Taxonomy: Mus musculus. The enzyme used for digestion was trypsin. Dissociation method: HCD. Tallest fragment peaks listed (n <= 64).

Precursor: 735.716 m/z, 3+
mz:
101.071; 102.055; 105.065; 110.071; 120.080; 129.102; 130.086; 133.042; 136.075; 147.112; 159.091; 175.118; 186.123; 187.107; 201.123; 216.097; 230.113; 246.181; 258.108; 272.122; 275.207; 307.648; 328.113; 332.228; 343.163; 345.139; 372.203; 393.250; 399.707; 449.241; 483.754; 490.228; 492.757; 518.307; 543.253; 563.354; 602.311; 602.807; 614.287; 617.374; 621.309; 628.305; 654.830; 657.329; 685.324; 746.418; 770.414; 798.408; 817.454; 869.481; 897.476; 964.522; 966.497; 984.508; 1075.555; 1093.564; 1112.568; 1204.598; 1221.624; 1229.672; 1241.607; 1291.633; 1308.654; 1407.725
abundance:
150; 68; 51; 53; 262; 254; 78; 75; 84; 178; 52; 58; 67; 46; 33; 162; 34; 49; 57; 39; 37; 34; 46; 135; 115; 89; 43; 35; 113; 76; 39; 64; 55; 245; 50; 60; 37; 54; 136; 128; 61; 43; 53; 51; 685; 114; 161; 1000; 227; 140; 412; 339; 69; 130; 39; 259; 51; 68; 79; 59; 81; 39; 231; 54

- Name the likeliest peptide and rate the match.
  RQEEAALVSQEFAEVWGKK
Conf.: very strong, 99%
Alternatives: nothing close

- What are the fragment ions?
  y1 147.112, y2 275.207, y3 332.228, y4 518.307, y5 617.374, y6 746.418, y7 817.454, y8 964.522, y9 1093.564, y10 1221.624, y11 1308.654, y11 2+ 654.830, y12 1407.725, b4 543.253, b5 614.287, b5 2+ 307.648, b6 685.324, b6 2+ 343.163, b7 798.408, b7 2+ 399.707, b8 897.476, b8 2+ 449.241, b9 984.508, b9 2+ 492.757, b10 1112.568, b11 1241.607, b11 2+ 621.309, y1-H2O 129.102, y1-NH3 130.086, y9-H2O 1075.555, y10-NH3 1204.598, y10-H2O 2+ 602.311, y10-NH3 2+ 602.807, y11-NH3 1291.633, b9-H2O 966.497, b9-H2O 2+ 483.754, a6 657.329, a7 770.414, a8 869.481, internal-GK 186.123, internal-VS 187.107, internal-SQ 216.097, internal-QE-CO 230.113, internal-QE 258.108, internal-EAA 272.122, internal-SQE 345.139, internal-WGK 372.203, Q immonium 101.071, E immonium 102.055, F immonium 120.080, W immonium 159.091

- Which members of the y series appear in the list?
  y1, y2, y3, y4, y5, y6, y7, y8, y9, y10, y11 and y12.